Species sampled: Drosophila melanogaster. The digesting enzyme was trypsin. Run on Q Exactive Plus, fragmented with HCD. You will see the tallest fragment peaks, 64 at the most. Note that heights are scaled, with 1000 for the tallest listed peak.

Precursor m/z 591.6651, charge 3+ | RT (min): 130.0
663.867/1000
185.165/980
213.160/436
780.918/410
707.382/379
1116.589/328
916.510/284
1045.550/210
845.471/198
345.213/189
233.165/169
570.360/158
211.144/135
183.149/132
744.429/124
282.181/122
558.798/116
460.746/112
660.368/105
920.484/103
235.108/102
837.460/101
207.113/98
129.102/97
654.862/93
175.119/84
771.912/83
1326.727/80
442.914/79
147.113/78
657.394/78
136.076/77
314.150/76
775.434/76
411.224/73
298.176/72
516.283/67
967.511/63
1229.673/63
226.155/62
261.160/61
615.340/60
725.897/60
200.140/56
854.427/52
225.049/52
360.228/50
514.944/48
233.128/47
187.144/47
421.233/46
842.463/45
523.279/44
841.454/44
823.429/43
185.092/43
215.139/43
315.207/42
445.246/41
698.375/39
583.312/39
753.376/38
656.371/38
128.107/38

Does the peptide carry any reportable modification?
No modification to report.

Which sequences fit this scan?
VLFSPLAEATSSPKPTK (confidence 99%)

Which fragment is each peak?
147.113 y1+; 345.213 y3+; 570.360 y5+; 744.429 y7+; 845.471 y8+; 916.510 y9+; 1045.550 y10+; 523.279 y10++; 558.798 y11++; 1229.673 y12+; 615.340 y12++; 1326.727 y13+; 663.867 y13++; 707.382 y14++; 780.918 y15++; 837.460 y16++; 213.160 b2+; 360.228 b3+; 657.394 b6+; 1116.589 b11+; 129.102 y1-H2O+; 654.862 y13-H2O++; 698.375 y14-H2O++; 771.912 y15-H2O++; 185.165 a2+; 183.149 internal-PL-CO; 185.092 internal-SP; 207.113 internal-FS-CO; 211.144 internal-PL; 226.155 internal-PK; 233.165 internal-LF-CO; 235.108 internal-FS; 261.160 internal-LF; 282.181 internal-PLA; 298.176 internal-SPL; 411.224 internal-PLAE; 445.246 internal-LFSP; 583.312 internal-PLAEAT

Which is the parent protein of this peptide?
Ankyrin repeat and LEM domain-containing protein 2 homolog (Ankle2, Q8MQX9), residues 513 to 529.

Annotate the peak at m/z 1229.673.
The ion at m/z 1229.673 is y12+, corresponding to the last 12 residues (LAEATSSPKPTK), charge 1+.